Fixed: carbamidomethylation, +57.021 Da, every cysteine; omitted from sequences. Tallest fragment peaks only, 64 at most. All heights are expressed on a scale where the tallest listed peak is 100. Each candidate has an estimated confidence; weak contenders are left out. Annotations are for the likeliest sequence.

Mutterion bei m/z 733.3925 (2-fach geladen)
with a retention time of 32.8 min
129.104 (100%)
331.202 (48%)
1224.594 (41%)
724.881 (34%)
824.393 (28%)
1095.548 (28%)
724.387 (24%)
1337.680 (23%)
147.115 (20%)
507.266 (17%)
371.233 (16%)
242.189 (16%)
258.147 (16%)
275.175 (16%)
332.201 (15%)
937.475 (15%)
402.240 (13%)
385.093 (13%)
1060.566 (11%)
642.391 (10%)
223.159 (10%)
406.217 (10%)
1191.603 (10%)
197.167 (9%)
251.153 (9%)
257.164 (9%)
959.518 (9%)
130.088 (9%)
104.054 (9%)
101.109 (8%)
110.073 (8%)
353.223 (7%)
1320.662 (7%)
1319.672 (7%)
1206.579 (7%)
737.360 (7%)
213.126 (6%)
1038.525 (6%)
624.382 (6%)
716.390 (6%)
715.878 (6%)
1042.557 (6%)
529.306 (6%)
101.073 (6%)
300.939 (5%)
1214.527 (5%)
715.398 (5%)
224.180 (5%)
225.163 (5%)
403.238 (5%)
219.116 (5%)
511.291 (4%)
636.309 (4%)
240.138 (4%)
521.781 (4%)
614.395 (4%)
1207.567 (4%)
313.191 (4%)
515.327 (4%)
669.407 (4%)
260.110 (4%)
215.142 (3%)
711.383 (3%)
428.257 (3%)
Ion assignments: [(147.115, "y1 +K"), (275.175, "y2 +Q"), (406.217, "y3 +M"), (507.266, "y4 +T"), (636.309, "y5 +E"), (737.360, "y6 +T"), (824.393, "y7 +S"), (937.475, "y8 +I"), (1038.525, "y9 +T"), (1095.548, "y10 +G"), (1224.594, "y11 +E"), (1337.680, "y12 +L"), (242.189, "b2 +KL"), (371.233, "b3 +E"), (428.257, "b4 +G"), (529.306, "b5 +T"), (642.391, "b6 +I"), (959.518, "b9 +STE"), (1060.566, "b10 +T"), (1191.603, "b11 +M"), (1319.672, "b12 +Q"), (129.104, "y1-H2O"), (130.088, "y1-NH3"), (257.164, "y2-H2O"), (258.147, "y2-NH3"), (1206.579, "y11-H2O"), (1207.567, "y11-NH3"), (1320.662, "y12-NH3"), (224.180, "b2-H2O"), (225.163, "b2-NH3"), (353.223, "b3-H2O"), (511.291, "b5-H2O"), (624.382, "b6-H2O"), (1042.557, "b10-H2O"), (521.781, "b10-H2O 2+"), (101.109, "a1"), (614.395, "a6"), (724.387, "parent-H2O 2+"), (724.881, "parent-NH3 2+"), (215.142, "int(TI)"), (260.110, "int(MQ)"), (101.073, "imm. Q"), (104.054, "imm. M")]
Possible identities:
- KLEGTISTETMQK [near certain, 99%]
Mods: none | Calculated mass: 1464.7494 Da | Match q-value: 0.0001 | From protein: Osmoprotectant ABC transporter substrate-binding protein (RAK27_17100, A0AAW9JYI0) | Location: 264-276 | Neutral mass: 1464.770 Da | Stretches of unproven order: none

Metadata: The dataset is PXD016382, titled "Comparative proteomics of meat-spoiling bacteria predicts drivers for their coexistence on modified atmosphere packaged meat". Recorded for this sample: material: bacterial cells; medium: meat simulation medium; time: exponential growth phase. The protease here was trypsin. The fragmentation method was HCD, and the measurements were made on Q Exactive HF-X.